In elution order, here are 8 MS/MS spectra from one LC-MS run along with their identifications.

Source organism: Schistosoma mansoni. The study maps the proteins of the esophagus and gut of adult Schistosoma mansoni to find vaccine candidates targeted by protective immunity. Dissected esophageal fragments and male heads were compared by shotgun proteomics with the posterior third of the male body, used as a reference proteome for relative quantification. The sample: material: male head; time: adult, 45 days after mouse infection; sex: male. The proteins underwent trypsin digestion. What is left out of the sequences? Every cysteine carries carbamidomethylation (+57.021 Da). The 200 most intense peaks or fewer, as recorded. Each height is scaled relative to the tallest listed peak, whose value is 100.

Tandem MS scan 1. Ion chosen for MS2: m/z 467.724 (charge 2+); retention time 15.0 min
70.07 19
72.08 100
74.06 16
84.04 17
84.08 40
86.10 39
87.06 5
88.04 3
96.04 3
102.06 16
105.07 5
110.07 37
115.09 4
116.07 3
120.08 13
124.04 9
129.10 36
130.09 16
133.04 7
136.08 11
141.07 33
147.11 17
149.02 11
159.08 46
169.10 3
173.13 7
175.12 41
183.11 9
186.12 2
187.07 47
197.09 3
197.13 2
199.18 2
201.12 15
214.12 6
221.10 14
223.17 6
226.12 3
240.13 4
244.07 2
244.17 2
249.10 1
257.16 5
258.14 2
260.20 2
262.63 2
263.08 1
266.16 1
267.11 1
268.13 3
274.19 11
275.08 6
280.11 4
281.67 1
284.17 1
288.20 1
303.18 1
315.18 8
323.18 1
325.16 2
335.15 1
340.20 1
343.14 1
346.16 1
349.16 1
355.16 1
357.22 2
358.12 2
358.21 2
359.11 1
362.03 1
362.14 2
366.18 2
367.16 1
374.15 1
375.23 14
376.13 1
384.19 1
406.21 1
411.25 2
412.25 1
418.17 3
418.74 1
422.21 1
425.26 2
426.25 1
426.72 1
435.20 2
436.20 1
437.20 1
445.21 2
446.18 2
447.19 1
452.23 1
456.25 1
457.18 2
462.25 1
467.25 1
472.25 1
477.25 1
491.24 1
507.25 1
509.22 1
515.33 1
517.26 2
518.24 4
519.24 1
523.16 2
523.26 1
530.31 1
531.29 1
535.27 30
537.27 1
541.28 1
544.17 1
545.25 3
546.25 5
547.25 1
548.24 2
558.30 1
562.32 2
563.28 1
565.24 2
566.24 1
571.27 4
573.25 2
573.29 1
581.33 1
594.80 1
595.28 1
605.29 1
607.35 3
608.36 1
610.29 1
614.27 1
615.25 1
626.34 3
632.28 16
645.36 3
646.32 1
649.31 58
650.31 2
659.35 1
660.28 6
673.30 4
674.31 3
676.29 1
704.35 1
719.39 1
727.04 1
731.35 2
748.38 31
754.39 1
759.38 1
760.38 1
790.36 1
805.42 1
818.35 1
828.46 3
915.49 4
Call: GEVNCTVR (99%)
PTMs: only the fixed ones
Chemical formula: C36H63N13O14S
Matched intensity: 53%
Cleavages seen: 6 of 7
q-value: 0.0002
Matched peaks:
72.08 Imm-V
74.06 Imm-T
84.04 Imm-E-H2O
87.06 Imm-N
102.06 Imm-E
133.04 Imm-C(cam)
159.08 a2
173.13 internal TV-CO
175.12 y1
183.11 internal TV-H2O
186.12 internal VN-CO
187.07 b2
201.12 internal TV
214.12 internal VN
257.16 y2-NH3
258.14 a3
268.13 y4(2+)
274.19 y2
275.08 internal NC
325.16 y5(2+)
357.22 y3-H2O
358.12 internal NCT-H2O
358.21 y3-NH3
366.18 y6-NH3(2+)
374.15 internal VNC
375.23 y3
376.13 internal NCT
517.26 y4-H2O
518.24 y4-NH3
535.27 y4
632.28 y5-NH3
649.31 y5
650.31 y5 M+1
731.35 y6-NH3
748.38 y6

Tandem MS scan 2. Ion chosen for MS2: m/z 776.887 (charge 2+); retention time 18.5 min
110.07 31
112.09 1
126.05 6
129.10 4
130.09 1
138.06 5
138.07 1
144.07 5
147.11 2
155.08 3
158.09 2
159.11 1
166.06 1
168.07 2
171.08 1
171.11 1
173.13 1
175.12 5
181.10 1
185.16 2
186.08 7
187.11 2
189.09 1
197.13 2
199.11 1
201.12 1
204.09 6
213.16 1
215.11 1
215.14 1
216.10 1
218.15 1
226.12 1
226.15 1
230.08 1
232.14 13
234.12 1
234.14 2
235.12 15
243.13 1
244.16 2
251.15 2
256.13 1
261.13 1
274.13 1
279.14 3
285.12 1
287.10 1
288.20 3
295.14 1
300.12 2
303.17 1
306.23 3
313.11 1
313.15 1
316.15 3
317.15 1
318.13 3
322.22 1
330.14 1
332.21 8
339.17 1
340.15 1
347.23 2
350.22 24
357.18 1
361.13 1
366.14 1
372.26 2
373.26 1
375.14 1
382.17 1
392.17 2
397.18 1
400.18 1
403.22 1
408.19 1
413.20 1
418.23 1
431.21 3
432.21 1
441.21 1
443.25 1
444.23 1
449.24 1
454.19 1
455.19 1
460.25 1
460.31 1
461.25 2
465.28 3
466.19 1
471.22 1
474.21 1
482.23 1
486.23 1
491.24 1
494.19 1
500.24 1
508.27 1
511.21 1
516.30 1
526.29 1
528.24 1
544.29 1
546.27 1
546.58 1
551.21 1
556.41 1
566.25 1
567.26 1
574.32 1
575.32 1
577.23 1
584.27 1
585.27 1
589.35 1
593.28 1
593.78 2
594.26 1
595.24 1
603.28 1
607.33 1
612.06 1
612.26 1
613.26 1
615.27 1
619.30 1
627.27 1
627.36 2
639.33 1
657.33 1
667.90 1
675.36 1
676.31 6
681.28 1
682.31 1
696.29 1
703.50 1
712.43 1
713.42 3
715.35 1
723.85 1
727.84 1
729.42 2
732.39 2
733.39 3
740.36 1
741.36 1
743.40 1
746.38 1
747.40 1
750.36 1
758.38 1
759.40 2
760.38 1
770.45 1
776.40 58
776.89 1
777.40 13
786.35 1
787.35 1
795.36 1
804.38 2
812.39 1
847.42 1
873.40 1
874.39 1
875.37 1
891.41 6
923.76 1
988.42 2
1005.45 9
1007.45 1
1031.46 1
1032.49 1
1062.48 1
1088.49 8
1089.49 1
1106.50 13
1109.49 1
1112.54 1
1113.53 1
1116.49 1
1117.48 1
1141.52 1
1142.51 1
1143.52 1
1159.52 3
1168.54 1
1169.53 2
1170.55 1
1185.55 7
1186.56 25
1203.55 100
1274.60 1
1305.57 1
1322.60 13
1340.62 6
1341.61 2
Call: VIHPTNSQGQVCGR (99%)
PTMs: only the fixed ones
Chemical formula: C63H105N23O21S
Matched intensity: 52%
Cleavages seen: 12 of 13
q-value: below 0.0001
Matched peaks:
110.07 Imm-H
112.09 Imm-R-NH3
158.09 y1-NH3
171.11 internal PT-CO
175.12 y1
181.10 internal PT-H2O
185.16 a2
199.11 internal PT
213.16 b2
215.11 y2-NH3
216.10 internal TN
232.14 y2
235.12 internal HP
251.15 internal IH
295.14 internal PTN-H2O
313.15 internal PTN
322.22 a3
332.21 b3-H2O
350.22 b3
375.14 y3-NH3
392.17 y3
400.18 internal PTNS
474.21 y4-NH3
491.24 y4
528.24 internal PTNSQ
593.28 y11-H2O(2+)
619.30 y5
676.31 y6
776.89 prec(2+)
787.35 y7-NH3
804.38 y7
873.40 y8-H2O
874.39 y8-NH3
891.41 y8
988.42 y9-NH3
1005.45 y9
1088.49 y10-H2O
1089.49 y10-H2O M+1
1106.50 y10
1203.55 y11
1322.60 y12-H2O
1340.62 y12

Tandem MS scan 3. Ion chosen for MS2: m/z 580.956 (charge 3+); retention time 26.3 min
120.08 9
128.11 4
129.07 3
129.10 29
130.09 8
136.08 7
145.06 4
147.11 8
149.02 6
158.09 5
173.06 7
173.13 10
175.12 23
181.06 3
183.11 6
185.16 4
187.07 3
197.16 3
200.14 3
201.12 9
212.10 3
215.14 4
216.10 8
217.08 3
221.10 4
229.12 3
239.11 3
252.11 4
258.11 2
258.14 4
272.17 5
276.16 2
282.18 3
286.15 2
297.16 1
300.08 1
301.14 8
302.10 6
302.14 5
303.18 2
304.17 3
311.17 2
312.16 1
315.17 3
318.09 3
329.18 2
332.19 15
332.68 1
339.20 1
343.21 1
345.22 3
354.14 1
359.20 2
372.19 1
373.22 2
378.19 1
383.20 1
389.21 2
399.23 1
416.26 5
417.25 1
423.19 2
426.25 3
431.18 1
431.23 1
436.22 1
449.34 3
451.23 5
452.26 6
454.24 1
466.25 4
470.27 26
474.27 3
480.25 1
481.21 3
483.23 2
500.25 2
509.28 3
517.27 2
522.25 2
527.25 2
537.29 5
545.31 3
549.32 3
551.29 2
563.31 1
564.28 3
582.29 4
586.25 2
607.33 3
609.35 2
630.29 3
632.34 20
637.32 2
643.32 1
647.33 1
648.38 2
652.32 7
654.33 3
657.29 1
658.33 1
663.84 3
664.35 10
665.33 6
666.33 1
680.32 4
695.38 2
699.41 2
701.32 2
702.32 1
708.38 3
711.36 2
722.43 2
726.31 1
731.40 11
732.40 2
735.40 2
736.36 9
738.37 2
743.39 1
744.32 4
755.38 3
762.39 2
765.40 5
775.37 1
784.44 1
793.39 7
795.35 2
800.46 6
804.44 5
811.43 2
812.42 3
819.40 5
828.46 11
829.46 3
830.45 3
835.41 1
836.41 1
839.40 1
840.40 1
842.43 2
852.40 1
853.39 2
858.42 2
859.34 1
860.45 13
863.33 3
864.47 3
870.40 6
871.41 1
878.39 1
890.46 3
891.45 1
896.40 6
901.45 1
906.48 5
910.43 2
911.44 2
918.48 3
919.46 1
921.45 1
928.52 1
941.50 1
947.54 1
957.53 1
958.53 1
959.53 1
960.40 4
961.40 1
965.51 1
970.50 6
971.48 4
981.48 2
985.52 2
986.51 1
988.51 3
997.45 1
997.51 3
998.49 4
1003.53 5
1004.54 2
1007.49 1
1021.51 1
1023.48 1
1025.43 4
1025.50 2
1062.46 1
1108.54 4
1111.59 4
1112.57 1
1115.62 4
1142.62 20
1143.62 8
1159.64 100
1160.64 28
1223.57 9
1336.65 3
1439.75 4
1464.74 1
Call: DGELSQLKDTHQNQK (90%)
PTMs: none
Chemical formula: C71H117N23O28
Matched intensity: 13%
Cleavages seen: 11 of 14
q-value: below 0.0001
Matched peaks:
129.10 y1-H2O
130.09 y1-NH3
145.06 a2
147.11 y1
173.06 b2
258.14 y2-NH3
302.10 b3
372.19 y3-NH3
378.19 y6(2+)
389.21 y3
436.22 b8(2+)
500.25 y4-NH3
517.27 y4
630.29 b6
654.33 y5
663.84 y11(2+)
738.37 y6-NH3
755.38 y6
852.40 y7-H2O
853.39 y7-NH3
870.40 y7
871.41 y7 M+1
981.48 y8-NH3
998.49 y8
1111.59 y9
1439.75 y12

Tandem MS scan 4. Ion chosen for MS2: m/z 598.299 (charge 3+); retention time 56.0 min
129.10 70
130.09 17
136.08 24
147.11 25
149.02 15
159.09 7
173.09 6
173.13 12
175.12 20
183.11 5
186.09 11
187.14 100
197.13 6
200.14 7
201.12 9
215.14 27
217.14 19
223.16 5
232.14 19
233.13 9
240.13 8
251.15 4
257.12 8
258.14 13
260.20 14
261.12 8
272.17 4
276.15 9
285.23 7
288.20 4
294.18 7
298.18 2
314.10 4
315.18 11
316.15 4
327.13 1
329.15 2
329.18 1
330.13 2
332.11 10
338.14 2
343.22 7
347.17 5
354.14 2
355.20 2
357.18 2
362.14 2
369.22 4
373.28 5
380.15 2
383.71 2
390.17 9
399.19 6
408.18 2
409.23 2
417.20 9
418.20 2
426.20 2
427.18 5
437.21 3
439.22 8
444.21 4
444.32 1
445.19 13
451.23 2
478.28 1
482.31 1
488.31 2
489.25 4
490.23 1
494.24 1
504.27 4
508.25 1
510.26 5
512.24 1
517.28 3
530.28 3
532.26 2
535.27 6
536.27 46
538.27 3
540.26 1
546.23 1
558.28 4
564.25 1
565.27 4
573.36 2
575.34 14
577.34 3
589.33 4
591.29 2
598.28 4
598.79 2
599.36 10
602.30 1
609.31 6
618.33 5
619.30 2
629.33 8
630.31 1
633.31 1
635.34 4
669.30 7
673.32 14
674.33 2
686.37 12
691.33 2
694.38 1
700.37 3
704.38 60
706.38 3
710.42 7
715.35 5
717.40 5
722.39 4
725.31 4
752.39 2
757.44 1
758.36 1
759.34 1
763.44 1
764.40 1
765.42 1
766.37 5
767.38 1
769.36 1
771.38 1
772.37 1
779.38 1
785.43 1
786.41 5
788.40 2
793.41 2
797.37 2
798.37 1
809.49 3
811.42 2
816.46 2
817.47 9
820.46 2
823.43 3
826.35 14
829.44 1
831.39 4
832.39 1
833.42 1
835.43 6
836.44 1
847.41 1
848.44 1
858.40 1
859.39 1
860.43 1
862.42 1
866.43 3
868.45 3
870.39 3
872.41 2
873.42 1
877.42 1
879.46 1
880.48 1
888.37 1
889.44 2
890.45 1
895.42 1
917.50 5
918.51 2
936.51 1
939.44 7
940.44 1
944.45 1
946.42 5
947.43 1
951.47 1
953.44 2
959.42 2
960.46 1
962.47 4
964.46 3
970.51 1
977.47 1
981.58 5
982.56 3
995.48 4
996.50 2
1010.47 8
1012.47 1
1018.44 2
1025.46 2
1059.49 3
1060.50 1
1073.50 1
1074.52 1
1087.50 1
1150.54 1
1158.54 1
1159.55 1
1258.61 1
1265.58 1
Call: AKAEKDWEEAVPYEK (99%)
PTMs: none
Chemical formula: C81H121N19O27
Matched intensity: 22%
Cleavages seen: 10 of 14
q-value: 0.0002
Matched peaks:
129.10 y1-H2O
130.09 y1-NH3
136.08 Imm-Y
147.11 y1
159.09 Imm-W
183.11 b2-NH3
200.14 b2
258.14 y2-H2O
276.15 y2
439.22 y3
536.27 y4
635.34 y5
706.38 y6
797.37 y13(2+)
811.42 b7-H2O
964.46 y8
1087.50 b9
1150.54 y9
1158.54 b10
1159.55 b10 M+1
1265.58 y10

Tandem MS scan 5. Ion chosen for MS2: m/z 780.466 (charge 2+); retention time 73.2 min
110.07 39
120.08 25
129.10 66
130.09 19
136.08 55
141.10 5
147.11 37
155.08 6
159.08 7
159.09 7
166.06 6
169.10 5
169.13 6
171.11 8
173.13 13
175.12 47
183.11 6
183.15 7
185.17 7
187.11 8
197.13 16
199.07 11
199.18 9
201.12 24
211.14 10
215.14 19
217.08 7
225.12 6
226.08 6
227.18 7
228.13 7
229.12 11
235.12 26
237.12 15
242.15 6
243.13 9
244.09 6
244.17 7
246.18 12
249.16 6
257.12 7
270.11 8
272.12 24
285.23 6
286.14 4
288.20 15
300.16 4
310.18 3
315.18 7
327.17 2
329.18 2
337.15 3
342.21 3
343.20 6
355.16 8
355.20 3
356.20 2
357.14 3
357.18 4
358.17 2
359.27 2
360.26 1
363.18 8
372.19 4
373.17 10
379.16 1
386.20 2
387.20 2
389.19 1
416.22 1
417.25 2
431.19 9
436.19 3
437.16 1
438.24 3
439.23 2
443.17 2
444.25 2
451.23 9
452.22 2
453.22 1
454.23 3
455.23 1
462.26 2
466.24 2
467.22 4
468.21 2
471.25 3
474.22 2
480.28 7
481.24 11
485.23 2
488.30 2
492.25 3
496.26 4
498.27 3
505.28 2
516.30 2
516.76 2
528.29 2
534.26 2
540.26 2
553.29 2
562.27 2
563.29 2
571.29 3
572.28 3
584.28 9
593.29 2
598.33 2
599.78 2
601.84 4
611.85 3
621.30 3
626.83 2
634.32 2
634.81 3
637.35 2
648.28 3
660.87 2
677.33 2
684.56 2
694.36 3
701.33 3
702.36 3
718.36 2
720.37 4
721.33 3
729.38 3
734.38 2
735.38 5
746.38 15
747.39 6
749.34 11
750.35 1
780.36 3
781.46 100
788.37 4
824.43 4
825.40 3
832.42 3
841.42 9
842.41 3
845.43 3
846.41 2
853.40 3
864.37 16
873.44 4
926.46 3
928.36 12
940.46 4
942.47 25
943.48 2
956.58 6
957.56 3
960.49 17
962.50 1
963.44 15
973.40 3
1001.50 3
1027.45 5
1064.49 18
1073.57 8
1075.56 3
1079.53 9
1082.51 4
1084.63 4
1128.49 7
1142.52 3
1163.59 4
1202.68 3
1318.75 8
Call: KLPHQLQNLEIVK (90%)
PTMs: none
Chemical formula: C71H122N20O19
Matched intensity: 16%
Cleavages seen: 8 of 12
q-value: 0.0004
Matched peaks:
110.07 Imm-H
129.10 y1-H2O
130.09 y1-NH3
147.11 y1
246.18 y2
359.27 y3
480.28 b8(2+)
488.30 y4
956.58 y8
1084.63 y9
1318.75 y11

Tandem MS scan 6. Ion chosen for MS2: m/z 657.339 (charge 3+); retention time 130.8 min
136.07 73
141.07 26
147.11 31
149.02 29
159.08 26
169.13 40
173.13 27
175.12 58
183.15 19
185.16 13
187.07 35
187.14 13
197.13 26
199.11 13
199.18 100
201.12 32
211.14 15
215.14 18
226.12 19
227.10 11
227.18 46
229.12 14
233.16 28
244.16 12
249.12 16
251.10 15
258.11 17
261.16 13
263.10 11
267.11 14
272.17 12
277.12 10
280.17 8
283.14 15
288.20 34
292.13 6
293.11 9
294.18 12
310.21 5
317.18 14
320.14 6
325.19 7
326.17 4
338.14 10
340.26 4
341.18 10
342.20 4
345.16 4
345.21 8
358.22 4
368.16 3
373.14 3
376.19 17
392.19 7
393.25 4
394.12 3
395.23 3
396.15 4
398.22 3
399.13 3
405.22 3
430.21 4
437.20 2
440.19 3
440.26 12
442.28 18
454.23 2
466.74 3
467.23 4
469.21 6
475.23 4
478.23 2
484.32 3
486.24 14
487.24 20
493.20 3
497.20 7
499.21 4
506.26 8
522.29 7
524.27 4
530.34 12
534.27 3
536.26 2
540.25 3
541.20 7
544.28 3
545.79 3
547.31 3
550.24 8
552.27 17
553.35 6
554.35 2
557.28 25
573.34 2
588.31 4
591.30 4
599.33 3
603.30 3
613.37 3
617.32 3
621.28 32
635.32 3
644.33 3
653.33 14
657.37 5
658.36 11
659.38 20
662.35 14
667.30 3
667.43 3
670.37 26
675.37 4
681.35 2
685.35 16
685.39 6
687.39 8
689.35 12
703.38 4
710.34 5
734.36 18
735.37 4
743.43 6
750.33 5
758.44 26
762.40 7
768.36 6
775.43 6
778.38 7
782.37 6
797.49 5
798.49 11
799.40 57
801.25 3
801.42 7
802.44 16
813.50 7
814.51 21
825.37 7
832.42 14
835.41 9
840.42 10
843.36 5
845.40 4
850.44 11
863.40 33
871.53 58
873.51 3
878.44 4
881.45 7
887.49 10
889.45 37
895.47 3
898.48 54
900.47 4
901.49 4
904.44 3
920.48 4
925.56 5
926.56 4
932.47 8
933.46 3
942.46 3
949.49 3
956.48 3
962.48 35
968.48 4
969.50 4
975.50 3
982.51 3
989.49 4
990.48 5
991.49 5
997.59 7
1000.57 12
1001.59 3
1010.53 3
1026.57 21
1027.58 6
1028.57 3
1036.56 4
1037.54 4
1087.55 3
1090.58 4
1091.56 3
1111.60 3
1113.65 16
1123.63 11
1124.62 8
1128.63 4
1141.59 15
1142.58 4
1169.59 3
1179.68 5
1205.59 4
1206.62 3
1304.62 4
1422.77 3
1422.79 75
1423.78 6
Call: LILFDYDKVELANM[Oxidation]NR (90%)
PTMs: oxidation on M14
Chemical formula: C88H140N22O27S
Matched intensity: 32%
Cleavages seen: 10 of 15
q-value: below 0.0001
Matched peaks:
136.07 Imm-Y
175.12 y1
199.18 a2
227.18 b2
267.11 y4-NH3(2+)
340.26 b3
376.19 internal LFD
394.12 internal DYD
486.24 y4-CH4SO
506.26 internal YDKV
545.79 y9(2+)
550.24 y4
557.28 y5-CH4SO
603.30 y10(2+)
621.28 y5
670.37 y6-CH4SO
675.37 b11(2+)
734.36 y6
735.37 y6 M+1
799.40 y7-CH4SO
832.42 b14-H2O(2+)
845.40 y7-H2O
863.40 y7
889.45 b15-H2O(2+)
898.48 y8-CH4SO
962.48 y8
1026.57 y9-CH4SO
1027.58 y9-CH4SO M+1
1090.58 y9
1141.59 y10-CH4SO
1205.59 y10

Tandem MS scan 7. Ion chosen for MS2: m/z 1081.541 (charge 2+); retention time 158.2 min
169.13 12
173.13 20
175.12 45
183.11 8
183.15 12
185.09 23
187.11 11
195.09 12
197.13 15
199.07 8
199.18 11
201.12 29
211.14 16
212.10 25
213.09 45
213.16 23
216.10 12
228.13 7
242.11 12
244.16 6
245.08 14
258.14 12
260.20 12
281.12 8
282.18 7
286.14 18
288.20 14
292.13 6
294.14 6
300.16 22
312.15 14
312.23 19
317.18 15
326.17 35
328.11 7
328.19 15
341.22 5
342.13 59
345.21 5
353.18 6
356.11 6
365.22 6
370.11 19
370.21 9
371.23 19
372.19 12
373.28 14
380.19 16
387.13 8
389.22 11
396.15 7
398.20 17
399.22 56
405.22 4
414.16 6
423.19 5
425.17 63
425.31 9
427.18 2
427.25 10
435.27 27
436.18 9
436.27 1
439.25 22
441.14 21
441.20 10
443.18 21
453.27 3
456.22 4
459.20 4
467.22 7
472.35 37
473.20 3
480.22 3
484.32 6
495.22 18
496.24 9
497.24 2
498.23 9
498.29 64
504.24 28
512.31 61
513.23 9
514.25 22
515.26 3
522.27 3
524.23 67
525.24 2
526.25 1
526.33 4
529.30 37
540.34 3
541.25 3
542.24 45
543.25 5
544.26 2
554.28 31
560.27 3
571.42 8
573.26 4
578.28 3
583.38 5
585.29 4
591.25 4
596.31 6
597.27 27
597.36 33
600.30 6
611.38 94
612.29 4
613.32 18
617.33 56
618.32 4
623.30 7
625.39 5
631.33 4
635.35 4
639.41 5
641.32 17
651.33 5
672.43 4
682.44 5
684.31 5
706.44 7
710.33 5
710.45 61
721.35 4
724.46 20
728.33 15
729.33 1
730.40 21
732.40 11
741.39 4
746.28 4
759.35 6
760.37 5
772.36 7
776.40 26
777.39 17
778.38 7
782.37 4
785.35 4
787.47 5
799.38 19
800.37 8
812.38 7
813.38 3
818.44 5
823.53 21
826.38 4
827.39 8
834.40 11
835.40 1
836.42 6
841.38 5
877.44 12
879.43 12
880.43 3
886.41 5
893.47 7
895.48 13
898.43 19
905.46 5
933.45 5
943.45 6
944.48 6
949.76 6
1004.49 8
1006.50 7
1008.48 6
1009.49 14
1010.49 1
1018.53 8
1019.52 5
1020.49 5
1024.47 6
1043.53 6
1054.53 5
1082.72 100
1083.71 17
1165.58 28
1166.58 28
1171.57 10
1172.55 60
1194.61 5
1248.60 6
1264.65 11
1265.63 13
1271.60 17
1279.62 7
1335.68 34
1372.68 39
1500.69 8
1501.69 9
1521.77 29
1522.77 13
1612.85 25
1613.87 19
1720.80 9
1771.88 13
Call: VPDETVWAVGSQYILDNQK (99%)
PTMs: none
Chemical formula: C97H148N24O32
Matched intensity: 22%
Cleavages seen: 13 of 18
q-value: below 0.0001
Matched peaks:
169.13 a2
197.13 b2
228.13 internal AVG
258.14 y2-NH3
294.14 b3-H2O
312.15 b3
342.13 internal PDE
372.19 y3-NH3
389.22 y3
405.22 internal QYI
423.19 b4-H2O
436.18 internal GSQY
441.20 b4
443.18 internal PDET
504.24 y4
514.25 a5
524.23 b5-H2O
525.24 b5-H2O M+1
542.24 b5
543.25 b5 M+1
544.26 b5 M+2
600.30 y5-NH3
613.32 a6
617.33 y5
623.30 b6-H2O
641.32 b6
827.39 b7
893.47 y7
898.43 b8
1054.53 b10
1165.58 y10
1264.65 y11
1335.68 y12
1521.77 y13
1522.77 y13 M+1

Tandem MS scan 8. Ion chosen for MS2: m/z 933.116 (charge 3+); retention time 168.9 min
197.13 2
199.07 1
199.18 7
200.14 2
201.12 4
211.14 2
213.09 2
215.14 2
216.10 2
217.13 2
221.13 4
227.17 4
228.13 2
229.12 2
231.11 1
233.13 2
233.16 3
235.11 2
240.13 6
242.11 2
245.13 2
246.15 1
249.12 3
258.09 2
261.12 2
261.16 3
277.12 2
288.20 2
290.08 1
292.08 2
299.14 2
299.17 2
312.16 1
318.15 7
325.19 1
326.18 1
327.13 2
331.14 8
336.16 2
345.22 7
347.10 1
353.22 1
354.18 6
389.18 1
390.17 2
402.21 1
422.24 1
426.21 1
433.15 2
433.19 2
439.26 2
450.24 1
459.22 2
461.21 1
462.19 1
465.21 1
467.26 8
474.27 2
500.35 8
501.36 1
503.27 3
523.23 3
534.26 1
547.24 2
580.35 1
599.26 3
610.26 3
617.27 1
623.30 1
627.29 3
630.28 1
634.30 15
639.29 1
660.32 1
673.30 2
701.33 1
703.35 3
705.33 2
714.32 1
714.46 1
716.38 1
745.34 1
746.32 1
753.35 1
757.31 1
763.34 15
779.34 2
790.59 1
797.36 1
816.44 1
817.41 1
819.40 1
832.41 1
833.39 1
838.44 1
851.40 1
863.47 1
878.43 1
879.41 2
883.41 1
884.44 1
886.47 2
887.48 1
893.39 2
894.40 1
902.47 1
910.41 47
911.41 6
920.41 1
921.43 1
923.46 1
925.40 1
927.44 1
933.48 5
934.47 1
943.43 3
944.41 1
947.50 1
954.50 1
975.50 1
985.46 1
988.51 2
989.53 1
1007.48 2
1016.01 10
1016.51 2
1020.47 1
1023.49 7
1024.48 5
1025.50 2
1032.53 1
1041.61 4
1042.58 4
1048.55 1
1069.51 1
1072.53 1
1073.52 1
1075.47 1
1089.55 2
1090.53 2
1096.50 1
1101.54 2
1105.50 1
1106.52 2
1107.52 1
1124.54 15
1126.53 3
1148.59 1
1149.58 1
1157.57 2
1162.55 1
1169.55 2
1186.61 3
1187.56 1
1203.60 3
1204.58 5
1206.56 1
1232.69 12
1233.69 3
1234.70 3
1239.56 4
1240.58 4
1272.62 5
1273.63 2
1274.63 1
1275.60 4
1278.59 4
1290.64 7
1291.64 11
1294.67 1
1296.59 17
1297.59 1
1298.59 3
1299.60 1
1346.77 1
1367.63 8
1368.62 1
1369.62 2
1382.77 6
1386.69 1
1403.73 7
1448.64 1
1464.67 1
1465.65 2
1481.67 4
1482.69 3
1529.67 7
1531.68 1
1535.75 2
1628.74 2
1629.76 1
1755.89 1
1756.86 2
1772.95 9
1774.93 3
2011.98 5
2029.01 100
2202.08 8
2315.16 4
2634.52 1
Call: LLPAANLCSTQFNAGDTIFECEGLR (99%)
PTMs: only the fixed ones
Chemical formula: C120H189N33O40S2
Matched intensity: 30%
Cleavages seen: 15 of 24
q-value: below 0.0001
Matched peaks:
199.18 a2
227.17 b2
240.13 internal PAA
288.20 y2
299.17 internal ANL
345.22 y3
347.10 internal CEG
353.22 internal LPAA
354.18 internal PAAN
390.17 internal QFN
467.26 internal PAANL
474.27 y4
580.35 b6
617.27 y5-NH3
627.29 internal PAANLC
634.30 y5
745.34 y6-H2O
763.34 y6
910.41 y7
911.41 y7 M+1
923.46 b9-NH3
927.44 prec-NH3(3+)
1023.49 y8
1106.52 y9-H2O
1107.52 y9-H2O M+1
1124.54 y9
1239.56 y10
1296.59 y11
1297.59 y11 M+1
1367.63 y12
1481.67 y13
1628.74 y14